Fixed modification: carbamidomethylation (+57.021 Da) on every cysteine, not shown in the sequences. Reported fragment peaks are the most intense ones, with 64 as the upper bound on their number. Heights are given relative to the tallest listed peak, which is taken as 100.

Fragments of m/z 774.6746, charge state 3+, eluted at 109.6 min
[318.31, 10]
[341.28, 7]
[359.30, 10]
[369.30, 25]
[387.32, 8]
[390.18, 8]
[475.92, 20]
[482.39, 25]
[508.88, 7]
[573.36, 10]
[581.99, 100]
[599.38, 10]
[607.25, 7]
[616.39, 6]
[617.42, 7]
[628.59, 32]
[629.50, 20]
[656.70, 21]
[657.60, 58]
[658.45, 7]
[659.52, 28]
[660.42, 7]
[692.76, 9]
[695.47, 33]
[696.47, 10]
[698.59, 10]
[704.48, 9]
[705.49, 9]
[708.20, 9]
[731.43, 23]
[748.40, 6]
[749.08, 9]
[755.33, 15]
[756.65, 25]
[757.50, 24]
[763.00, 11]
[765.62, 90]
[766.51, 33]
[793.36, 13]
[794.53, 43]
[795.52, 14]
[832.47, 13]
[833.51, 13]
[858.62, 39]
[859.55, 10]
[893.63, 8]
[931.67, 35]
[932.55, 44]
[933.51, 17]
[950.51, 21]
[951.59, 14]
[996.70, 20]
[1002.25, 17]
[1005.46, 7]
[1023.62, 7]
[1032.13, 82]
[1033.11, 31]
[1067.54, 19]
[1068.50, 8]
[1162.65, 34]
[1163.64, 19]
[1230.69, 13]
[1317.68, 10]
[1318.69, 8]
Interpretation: MKAEFWPDWDDCITHGGTR (prob. 99%)
Mods: only the fixed ones | Molecular formula: C102H144N28O31S2 | Explained intensity: 29% | Bonds covered: 9 of 18 | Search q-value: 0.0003 | Observed mass: 2321.002 Da | Order not shown by the fragments: M1-K2, P7-D8, W9-D10, D11-I13, T14-H15, G16-R19
Explained peaks: 390.18 (y4), 508.88 (y9²⁺), 607.25 (b5), 628.59 (y6), 659.52 (y11²⁺), 765.62 (y13²⁺), 793.36 (b6), 858.62 (y14²⁺), 931.67 (y15²⁺), 996.70 (y16²⁺), 1005.46 (b8), 1032.13 (y17²⁺), 1317.68 (y11), 1318.69 (y11 isotope)

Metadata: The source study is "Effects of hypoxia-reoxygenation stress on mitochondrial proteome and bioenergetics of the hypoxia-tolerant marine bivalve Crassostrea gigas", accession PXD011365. Sample species: Magallana gigas. Sample details: material: gill mitochondria; extract: phosphoprotein-enriched mitochondrial proteins. Protease for the digest: trypsin. Fragmentation type: CID. Fragment tolerance: 0.5 m/z.